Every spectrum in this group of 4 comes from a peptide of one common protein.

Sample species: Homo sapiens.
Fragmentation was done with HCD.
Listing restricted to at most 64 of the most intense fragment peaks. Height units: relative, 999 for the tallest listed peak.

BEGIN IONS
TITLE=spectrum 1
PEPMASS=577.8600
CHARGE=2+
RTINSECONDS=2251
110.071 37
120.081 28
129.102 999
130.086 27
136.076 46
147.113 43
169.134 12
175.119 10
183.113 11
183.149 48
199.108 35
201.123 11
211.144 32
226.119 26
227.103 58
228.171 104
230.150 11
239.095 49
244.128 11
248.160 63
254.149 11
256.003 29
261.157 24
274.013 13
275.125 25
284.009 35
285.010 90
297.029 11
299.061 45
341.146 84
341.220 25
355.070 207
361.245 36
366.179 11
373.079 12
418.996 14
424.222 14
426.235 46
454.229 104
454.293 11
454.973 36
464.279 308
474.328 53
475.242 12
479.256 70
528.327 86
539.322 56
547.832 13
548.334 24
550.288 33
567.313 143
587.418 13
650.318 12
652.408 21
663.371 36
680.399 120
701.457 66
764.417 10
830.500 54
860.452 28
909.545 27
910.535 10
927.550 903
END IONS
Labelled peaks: 147.113 -> y1+; 248.160 -> y2+; 361.245 -> y3+; 474.328 -> y4+; 587.418 -> y5+; 701.457 -> y6+; 830.500 -> y7+; 927.550 -> y8+; 464.279 -> y8++; 528.327 -> y9++; 228.171 -> b2+; 129.102 -> y1-H2O+; 130.086 -> y1-NH3+; 230.150 -> y2-H2O+; 909.545 -> y8-H2O+; 211.144 -> b2-NH3+; 199.108 -> PE-CO internal; 227.103 -> PE internal; 341.146 -> PEN internal; 341.220 -> NIL internal; 454.229 -> PENI internal; 567.313 -> PENIL internal; 680.399 -> PENILI internal
Matches: {"VKPENILITK": "99%"}

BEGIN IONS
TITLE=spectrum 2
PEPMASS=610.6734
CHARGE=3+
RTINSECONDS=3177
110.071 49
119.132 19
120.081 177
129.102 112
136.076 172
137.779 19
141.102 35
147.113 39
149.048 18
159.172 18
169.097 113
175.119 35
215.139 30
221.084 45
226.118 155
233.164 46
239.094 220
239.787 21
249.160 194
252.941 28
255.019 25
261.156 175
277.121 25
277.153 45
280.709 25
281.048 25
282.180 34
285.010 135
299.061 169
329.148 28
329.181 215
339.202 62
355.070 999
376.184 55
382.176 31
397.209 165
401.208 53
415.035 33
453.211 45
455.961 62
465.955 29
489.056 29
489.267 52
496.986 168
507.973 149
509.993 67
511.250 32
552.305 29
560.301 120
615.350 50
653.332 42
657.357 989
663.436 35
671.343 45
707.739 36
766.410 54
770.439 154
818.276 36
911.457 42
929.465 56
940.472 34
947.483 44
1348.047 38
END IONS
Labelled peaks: 147.113 -> y1+; 261.156 -> y2+; 376.184 -> y3+; 489.267 -> y4+; 560.301 -> y5+; 657.357 -> y6+; 329.181 -> y6++; 770.439 -> y7+; 277.153 -> b2+; 615.350 -> b5+; 947.483 -> b9+; 129.102 -> y1-H2O+; 929.465 -> b9-H2O+; 249.160 -> a2+; 282.180 -> LPA internal; 339.202 -> LPQ internal; 397.209 -> PALD internal; 511.250 -> PALDN internal; 136.076 -> imm. Y
Matches: {"YLPQLTGSSILPALDNK": "99%"}

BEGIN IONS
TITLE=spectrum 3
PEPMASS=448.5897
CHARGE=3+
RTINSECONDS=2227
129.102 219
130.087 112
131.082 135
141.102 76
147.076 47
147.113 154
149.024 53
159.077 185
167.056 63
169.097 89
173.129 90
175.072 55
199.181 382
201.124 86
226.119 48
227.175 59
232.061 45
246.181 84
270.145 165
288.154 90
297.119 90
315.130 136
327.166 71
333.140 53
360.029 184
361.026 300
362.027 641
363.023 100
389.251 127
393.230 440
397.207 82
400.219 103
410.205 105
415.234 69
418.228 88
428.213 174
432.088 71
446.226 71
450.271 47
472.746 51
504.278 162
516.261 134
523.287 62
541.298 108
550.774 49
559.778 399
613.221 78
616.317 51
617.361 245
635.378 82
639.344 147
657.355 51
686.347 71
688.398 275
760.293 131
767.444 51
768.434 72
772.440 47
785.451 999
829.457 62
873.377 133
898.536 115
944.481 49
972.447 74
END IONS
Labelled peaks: 147.113 -> y1+; 389.251 -> y3+; 504.278 -> y4+; 617.361 -> y5+; 688.398 -> y6+; 785.451 -> y7+; 393.230 -> y7++; 898.536 -> y8+; 159.077 -> b2+; 333.140 -> b4+; 446.226 -> b5+; 129.102 -> y1-H2O+; 130.087 -> y1-NH3+; 767.444 -> y7-H2O+; 315.130 -> b4-H2O+; 428.213 -> b5-H2O+; 541.298 -> b6-H2O+; 131.082 -> a2+; 418.228 -> a5+; 141.102 -> PA-CO internal; 147.076 -> SS-CO internal; 169.097 -> PA internal; 173.129 -> SI-CO internal; 175.072 -> SS internal; 199.181 -> IL-CO internal; 201.124 -> SI internal; 227.175 -> IL internal; 270.145 -> SSI-H2O internal; 288.154 -> SSI internal; 397.207 -> PALD internal; 639.344 -> PALDNK internal
Matches: {"TGSSILPALDNKK": "99%"}

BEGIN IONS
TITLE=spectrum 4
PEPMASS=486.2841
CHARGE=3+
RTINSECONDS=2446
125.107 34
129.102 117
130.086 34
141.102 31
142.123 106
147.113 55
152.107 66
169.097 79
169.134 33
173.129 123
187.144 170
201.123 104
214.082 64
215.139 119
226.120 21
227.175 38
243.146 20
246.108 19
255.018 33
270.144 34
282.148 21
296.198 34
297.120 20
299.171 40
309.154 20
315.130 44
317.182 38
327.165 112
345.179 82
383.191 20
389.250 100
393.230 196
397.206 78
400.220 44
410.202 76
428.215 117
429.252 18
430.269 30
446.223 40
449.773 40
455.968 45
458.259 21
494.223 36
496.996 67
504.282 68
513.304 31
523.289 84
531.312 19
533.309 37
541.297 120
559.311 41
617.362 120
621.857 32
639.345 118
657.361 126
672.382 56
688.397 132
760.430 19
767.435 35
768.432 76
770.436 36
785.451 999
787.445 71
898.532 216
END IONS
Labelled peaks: 147.113 -> y1+; 389.250 -> y3+; 504.282 -> y4+; 617.362 -> y5+; 688.397 -> y6+; 785.451 -> y7+; 393.230 -> y7++; 898.532 -> y8+; 449.773 -> y8++; 621.857 -> y12++; 215.139 -> b2+; 446.223 -> b5+; 559.311 -> b6+; 129.102 -> y1-H2O+; 130.086 -> y1-NH3+; 767.435 -> y7-H2O+; 768.432 -> y7-NH3+; 428.215 -> b5-H2O+; 541.297 -> b6-H2O+; 187.144 -> a2+; 531.312 -> a6+; 141.102 -> PA-CO internal; 169.097 -> PA internal; 173.129 -> SI-CO internal; 201.123 -> SI internal; 227.175 -> IL internal; 243.146 -> NK internal; 246.108 -> TGS internal; 345.179 -> GSSI internal; 397.206 -> PALD internal; 639.345 -> PALDNK internal
Matches: {"LTGSSILPALDNKK": "99%"}

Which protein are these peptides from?
Cyclin-dependent kinase-like 1 (CDKL1, Q00532).

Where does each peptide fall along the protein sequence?
VKPENILITK (127-136), YLPQLTGSSILPALDNK (325-341), LTGSSILPALDNKK (329-342), TGSSILPALDNKK (330-342).

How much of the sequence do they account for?
28 out of 357 residues (8%).